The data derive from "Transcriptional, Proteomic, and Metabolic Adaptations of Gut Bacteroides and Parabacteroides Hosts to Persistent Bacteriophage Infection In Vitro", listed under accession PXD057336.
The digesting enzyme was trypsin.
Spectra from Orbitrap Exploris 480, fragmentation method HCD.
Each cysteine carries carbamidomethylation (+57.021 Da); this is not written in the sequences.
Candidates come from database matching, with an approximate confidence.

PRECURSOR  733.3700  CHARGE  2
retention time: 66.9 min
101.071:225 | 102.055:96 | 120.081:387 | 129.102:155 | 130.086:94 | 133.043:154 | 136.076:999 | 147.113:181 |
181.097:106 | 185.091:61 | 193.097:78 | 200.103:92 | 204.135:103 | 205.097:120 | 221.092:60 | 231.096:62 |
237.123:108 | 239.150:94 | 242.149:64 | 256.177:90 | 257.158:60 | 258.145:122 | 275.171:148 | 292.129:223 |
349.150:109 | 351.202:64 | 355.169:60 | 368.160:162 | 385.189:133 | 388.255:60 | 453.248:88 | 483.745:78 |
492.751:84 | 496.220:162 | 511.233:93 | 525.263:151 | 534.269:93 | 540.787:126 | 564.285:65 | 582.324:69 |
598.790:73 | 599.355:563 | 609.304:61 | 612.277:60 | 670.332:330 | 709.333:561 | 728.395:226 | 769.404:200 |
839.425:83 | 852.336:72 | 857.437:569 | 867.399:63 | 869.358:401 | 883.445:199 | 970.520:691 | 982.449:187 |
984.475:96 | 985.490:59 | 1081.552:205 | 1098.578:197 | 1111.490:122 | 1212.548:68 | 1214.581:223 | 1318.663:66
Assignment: FGYQLEEPNIQK, high, 99%
Molecular formula: C67H100N16O21
Backbone bonds with an ion: 10 of 11
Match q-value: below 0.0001
Protein's organism: Bacteroides intestinalis
Neutral mass: 1464.725 Da
Peaks accounted for: 101.071: Q immonium, 102.055: E immonium, 120.081: F immonium, 129.102: y1-H2O, 130.086: y1-NH3, 136.076: Y immonium, 147.113: y1, 193.097: internal-GY-CO, 205.097: b2, 221.092: internal-GY, 242.149: internal-QL, 257.158: y2-H2O, 258.145: y2-NH3, 275.171: y2, 292.129: internal-YQ, 349.150: internal-GYQ, 368.160: b3, 388.255: y3, 453.248: internal-PNIQ, 496.220: b4, 540.787: y9-H2O^2, 582.324: y5-NH3, 599.355: y5, 609.304: b5, 728.395: y6, 839.425: y7-H2O, 857.437: y7, 970.520: y8, 1081.552: y9-NH3, 1098.578: y9, 1318.663: y11
Another precursor seems to contribute: VRPAMDVNTTEICPTCFGK, charge 3, m/z 732.68; its peaks: 204.135: y2, 256.177: b2, 351.202: y3, 511.233: y4, 612.277: y5, 670.332: b6, 709.333: y6, 769.404: b7, 869.358: y7, 883.445: b8, 982.449: y8, 1111.490: y9, 1214.581: b11